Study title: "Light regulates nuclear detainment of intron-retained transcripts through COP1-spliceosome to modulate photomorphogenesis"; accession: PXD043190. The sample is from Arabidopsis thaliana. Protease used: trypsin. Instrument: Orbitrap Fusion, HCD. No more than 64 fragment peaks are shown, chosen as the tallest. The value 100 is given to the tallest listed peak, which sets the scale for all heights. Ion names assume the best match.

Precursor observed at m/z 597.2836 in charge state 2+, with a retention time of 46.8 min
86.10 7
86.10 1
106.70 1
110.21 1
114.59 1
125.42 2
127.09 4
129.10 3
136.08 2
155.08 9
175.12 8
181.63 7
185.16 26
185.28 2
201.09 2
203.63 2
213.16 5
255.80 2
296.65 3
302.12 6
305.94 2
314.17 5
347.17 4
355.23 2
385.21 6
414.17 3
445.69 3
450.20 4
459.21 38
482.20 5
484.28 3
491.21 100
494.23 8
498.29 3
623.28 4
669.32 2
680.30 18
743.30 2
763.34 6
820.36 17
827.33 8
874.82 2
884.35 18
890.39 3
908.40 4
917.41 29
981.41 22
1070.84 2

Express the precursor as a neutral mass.
The m/z less the proton mass (1.00728), all multiplied by 2, is 1192.553 Da.

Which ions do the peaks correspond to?
175.12 [y1 +R]; 347.17 [y3 +GD]; 494.23 [y4 +F]; 623.28 [y5 +E]; 680.30 [y6 +G]; 827.33 [y7 +M[Oxidation]]; 414.17 [y7++]; 884.35 [y8 +G]; 981.41 [y9 +P]; 491.21 [y9++]; 213.16 [b2 +VI]; 763.34 [y7-CH4SO]; 820.36 [y8-CH4SO]; 917.41 [y9-CH4SO]; 459.21 [y9-CH4SO++]; 482.20 [y9-H2O++]; 185.16 [a2]; 127.09 [int. PG-CO]; 155.08 [int. PG]; 302.12 [int. PGM[Oxidation]]; 86.10 [imm L/I]

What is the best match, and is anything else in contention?
VIPGM[Oxidation]GEFGDR
Certainty: very high, 99%
Other candidates: -

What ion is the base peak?
mz=491.21; ion=y9++; description=the last 9 residues (PGMGEFGDR), charge 2+

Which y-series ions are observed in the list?
y1, y3, y4, y5, y6, y7, y8 and y9.